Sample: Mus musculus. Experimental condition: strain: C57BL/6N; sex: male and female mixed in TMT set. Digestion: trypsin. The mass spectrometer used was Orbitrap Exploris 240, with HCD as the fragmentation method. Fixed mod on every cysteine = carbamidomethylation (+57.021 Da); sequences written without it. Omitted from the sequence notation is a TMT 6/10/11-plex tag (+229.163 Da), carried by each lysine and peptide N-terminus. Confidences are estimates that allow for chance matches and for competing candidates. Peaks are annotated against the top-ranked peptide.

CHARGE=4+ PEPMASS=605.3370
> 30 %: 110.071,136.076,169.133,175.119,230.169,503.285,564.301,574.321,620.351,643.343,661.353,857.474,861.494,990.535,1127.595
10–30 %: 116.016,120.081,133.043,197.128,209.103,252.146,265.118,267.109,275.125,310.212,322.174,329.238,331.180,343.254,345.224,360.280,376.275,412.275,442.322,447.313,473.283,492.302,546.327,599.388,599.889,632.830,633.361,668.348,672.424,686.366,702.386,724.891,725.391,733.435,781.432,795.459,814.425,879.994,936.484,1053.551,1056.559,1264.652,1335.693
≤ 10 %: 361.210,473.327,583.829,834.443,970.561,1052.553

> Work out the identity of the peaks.
110.071 = immonium H; 120.081 = immonium F; 133.043 = immonium C(cam); 169.133 = internal PV-CO; 175.119 = y(1); 197.128 = internal PV; 209.103 = internal AH; 230.169 = whole tag; 267.109 = internal HE; 275.125 = internal HH; 310.212 = internal PVL; 343.254 = b(1); 345.224 = y(3); 473.283 = y(4); 503.285 = b(2); 546.327 = a(3); 564.301 = y(9)^2; 574.321 = b(3); 620.351 = y(5); 632.830 = y(10)^2; 633.361 = a(4); 643.343 = b(4)-H2O; 661.353 = b(4); 668.348 = y(11)^2; 724.891 = y(12)^2; 725.391 = y(12)^2 isotope; 733.435 = y(6); 781.432 = y(13)^2; 834.443 = b(13)-H2O^2; 857.474 = b(6); 861.494 = y(7); 970.561 = b(7); 990.535 = y(8); 1127.595 = y(9); 1264.652 = y(10); 1335.693 = y(11)

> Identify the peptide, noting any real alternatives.
LCASPVLLAHHEQLFQVAR
Match probability: 99%